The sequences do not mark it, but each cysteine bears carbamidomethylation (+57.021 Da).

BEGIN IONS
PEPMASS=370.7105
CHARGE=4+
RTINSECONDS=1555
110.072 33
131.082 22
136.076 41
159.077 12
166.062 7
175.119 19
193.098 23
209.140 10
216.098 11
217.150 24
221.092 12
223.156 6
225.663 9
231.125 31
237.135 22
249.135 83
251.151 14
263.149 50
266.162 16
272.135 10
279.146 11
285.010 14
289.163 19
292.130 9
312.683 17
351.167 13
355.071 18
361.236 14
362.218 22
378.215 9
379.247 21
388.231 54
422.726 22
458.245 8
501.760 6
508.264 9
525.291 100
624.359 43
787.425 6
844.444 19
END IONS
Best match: KHLVSAGYVHVNR [firm, 99%]
Calculated monoisotopic mass: 1478.8106 Da
Precursor error: +1.5 ppm
Cleavages seen: 11 of 12
Species: Homo sapiens
Order not fixed by the main ion series: K1-H2
Peak labels:
y4+	525.291
b2-NH3+	249.135
y3+	388.231
y4++	263.149
y5+	624.359
Y immonium	136.076
H immonium	110.072
int(GY-CO)	193.098
b3-NH3+	362.218
y7++	422.726
int(SA-CO)	131.082
int(VH)	237.135
b3+	379.247
y2+	289.163
y1+	175.119
y7+	844.444
y5++	312.683
b2+	266.162
b3-H2O+	361.236
int(HL)	251.151
int(GY)	221.092
int(SA)	159.077
int(SAG)	216.098
int(VH-CO)	209.140
y2-NH3+	272.135
y4-NH3+	508.264
int(AGY)	292.130
y8++	458.245
y6+	787.425
int(HL-CO)	223.156
y9++	501.760

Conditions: The sample comes from Homo sapiens. The protease used was trypsin. Fragment ions were generated by HCD.